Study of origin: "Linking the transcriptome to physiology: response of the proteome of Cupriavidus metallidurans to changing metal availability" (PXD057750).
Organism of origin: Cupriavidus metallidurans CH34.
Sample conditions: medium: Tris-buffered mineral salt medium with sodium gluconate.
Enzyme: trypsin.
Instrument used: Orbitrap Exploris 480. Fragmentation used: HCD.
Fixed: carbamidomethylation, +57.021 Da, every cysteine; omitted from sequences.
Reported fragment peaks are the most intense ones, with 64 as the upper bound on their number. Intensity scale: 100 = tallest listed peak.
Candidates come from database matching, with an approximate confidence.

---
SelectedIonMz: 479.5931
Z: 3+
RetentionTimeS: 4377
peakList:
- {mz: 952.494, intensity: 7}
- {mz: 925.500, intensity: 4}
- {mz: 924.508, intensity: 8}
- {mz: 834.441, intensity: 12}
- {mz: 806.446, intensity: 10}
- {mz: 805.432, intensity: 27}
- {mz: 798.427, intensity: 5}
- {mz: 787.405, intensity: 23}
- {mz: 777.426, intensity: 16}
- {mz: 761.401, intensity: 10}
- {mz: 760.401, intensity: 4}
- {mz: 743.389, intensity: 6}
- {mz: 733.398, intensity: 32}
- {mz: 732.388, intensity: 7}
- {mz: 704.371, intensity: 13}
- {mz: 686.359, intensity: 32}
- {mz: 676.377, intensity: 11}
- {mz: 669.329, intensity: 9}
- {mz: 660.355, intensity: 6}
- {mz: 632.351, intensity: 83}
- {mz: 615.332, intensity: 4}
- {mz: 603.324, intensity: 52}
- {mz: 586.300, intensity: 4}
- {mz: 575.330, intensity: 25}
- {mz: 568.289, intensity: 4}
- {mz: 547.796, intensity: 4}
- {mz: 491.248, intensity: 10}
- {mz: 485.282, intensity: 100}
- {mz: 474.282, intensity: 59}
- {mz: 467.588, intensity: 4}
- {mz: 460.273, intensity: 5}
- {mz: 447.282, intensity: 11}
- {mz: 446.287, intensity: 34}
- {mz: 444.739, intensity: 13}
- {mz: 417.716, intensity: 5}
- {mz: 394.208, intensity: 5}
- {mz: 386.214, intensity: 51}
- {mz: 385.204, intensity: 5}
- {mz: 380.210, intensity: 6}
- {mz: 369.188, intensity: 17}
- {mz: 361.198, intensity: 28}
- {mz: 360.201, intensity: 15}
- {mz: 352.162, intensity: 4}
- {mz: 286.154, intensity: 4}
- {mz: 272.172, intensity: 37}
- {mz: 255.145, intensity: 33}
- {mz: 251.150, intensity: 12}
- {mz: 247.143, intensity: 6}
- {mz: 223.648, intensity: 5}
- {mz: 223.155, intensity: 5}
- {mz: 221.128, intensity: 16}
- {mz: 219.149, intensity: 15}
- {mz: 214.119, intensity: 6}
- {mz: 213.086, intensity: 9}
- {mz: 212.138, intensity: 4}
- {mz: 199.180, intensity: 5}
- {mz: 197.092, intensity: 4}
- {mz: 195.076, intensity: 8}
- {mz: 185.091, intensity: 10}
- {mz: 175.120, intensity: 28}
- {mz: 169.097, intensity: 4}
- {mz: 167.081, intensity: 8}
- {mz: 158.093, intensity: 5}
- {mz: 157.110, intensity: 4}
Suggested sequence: RFGIETTFVNPR
Est. probability: 99%
Modifications: none
Molecular formula: C65H101N19O18
Error: +0.2 ppm
Bond coverage: 9 of 11
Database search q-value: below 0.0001
Taxon: Cupriavidus metallidurans
Neutral mass: 1435.757 Da
Residues the ladder does not order: R1-G3
Assigned peaks: 175.12 y(1) | 272.17 y(2) | 386.21 y(3) | 485.28 y(4) | 632.35 y(5) | 733.40 y(6) | 834.44 y(7) | 361.20 b(3) | 474.28 b(4) | 603.32 b(5) | 704.37 b(6) | 952.49 b(8) | 157.11 y(1)-H2O | 158.09 y(1)-NH3 | 255.15 y(2)-NH3 | 369.19 y(3)-NH3 | 586.30 b(5)-NH3 | 686.36 b(6)-H2O | 787.41 b(7)-H2O | 394.21 b(7)-H2O^2 | 446.29 a(4) | 575.33 a(5) | 676.38 a(6) | 214.12 internal VN | 219.15 internal FV-CO | 247.14 internal FV